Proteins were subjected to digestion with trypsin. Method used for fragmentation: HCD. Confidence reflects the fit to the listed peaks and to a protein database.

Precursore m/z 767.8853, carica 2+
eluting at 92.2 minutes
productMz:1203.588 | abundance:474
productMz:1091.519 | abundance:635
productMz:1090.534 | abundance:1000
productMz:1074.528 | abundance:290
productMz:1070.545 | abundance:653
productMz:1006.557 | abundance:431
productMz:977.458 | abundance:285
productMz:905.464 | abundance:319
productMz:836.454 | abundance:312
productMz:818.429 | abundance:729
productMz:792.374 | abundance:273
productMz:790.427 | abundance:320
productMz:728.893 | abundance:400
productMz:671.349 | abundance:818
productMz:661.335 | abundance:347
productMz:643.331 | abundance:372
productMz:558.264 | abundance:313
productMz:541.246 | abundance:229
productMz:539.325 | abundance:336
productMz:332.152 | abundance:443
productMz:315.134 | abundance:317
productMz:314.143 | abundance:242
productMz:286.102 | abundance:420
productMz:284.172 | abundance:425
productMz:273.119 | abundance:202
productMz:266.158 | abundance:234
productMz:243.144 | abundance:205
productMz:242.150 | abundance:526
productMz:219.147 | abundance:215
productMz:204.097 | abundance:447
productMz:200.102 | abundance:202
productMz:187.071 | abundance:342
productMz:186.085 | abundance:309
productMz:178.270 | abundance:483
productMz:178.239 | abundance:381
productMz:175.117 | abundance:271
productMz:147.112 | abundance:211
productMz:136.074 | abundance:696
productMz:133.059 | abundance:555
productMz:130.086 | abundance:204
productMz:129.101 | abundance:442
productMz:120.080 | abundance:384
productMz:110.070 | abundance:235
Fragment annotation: 133.059: y1 +N, 204.097: y2 +A, 332.152: y3 +Q, 558.264: b4, 671.349: b5 +I, 818.429: b6 +F, 905.464: b7 +S, 1090.534: b9 +GQ, 186.085: y2-H2O, 187.071: y2-NH3, 314.143: y3-H2O, 315.134: y3-NH3, 541.246: b4-NH3, 790.427: a6, 273.119: int(SGQ), 120.080: immonium F
Leading candidate: KQDWIFSGQLQAN
Estimated probability: 0.99
Molecular formula: C69H103N19O21
Precursor error: -1.0 ppm
Share of listed intensity explained: 41%
Backbone bonds with an ion: 8 of 12
Cleavage: one end was not made by the enzyme